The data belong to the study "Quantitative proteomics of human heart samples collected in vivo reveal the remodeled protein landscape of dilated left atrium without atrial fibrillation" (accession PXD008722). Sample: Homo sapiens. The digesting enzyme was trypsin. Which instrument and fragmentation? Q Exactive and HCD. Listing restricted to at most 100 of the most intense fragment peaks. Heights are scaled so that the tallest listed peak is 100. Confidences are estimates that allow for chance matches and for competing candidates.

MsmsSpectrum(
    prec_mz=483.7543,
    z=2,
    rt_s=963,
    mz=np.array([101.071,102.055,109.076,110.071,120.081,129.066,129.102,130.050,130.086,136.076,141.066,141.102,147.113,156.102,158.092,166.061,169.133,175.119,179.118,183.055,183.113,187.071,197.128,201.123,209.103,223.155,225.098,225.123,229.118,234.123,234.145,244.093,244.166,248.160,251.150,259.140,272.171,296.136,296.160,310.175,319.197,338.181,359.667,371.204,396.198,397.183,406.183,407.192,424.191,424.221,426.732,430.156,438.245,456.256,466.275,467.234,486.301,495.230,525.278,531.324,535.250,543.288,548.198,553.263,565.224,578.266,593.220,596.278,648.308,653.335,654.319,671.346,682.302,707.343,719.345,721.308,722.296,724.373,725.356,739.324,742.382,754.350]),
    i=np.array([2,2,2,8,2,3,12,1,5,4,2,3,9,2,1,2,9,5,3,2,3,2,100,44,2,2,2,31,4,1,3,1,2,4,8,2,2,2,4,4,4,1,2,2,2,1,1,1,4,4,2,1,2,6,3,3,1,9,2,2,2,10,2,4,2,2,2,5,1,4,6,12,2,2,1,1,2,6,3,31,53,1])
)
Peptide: [-17.0265]-QLAQTASHK, probability 70%
Measured neutral mass: 965.494 Da
Peak labels:
197.128 a2+
742.382 y7+
225.123 b2+
129.102 y1-H2O+
671.346 y6+
543.288 y5+
147.113 y1+
110.071 imm H
724.373 y7-H2O+
654.319 y6-NH3+
130.086 y1-NH3+
424.221 b4+
653.335 y6-H2O+
296.160 b3+
725.356 y7-NH3+
371.204 y3+
296.136 ASH internal
225.098 SH internal
101.071 imm Q
525.278 y5-H2O+
407.192 b4-NH3+
397.183 TASH internal